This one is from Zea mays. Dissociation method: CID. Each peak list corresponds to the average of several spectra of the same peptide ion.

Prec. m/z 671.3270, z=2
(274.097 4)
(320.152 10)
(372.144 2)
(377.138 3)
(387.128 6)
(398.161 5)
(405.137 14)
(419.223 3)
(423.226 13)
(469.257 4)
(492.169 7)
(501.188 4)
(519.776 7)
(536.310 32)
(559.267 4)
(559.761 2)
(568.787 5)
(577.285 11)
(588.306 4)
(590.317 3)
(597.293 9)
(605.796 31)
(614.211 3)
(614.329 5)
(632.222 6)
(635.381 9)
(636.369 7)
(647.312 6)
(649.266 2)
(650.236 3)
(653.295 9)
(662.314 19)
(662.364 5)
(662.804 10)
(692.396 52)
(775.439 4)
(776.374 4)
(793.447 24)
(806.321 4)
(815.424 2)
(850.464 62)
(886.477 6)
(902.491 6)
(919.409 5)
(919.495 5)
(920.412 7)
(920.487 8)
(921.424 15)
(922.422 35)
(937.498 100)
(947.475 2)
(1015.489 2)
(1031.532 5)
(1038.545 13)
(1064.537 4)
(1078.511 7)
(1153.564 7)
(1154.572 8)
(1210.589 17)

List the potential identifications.
MGN(+0.98)TSGTGVLFTR
Confidence in the match: 99%

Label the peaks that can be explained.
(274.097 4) int GN(+0.98)T
(320.152 10) ?
(372.144 2) ?
(377.138 3) a4
(387.128 6) b4-H2O
(398.161 5) ?
(405.137 14) b4
(419.223 3) ?
(423.226 13) y3
(469.257 4) y9²⁺
(492.169 7) b5
(501.188 4) ?
(519.776 7) y10²⁺
(536.310 32) y4
(559.267 4) ?
(559.761 2) ?
(568.787 5) ?
(577.285 11) y11²⁺
(588.306 4) ?
(590.317 3) ?
(597.293 9) y12-NH3²⁺
(605.796 31) y12²⁺
(614.211 3) ?
(614.329 5) ?
(632.222 6) b7-H2O
(635.381 9) y5
(636.369 7) ?
(647.312 6) ?
(649.266 2) ?
(650.236 3) b7
(653.295 9) ?
(662.314 19) p-H2O²⁺
(662.364 5) ?
(662.804 10) p-NH3²⁺
(692.396 52) y6
(775.439 4) y7-H2O
(776.374 4) ?
(793.447 24) y7
(806.321 4) b9
(815.424 2) ?
(850.464 62) y8
(886.477 6) ?
(902.491 6) ?
(919.409 5) b10
(919.495 5) y9-H2O
(920.412 7) ?
(920.487 8) y9-NH3
(921.424 15) ?
(922.422 35) ?
(937.498 100) y9
(947.475 2) ?
(1015.489 2) ?
(1031.532 5) ?
(1038.545 13) y10
(1064.537 4) ?
(1078.511 7) ?
(1153.564 7) y11
(1154.572 8) y11+i
(1210.589 17) y12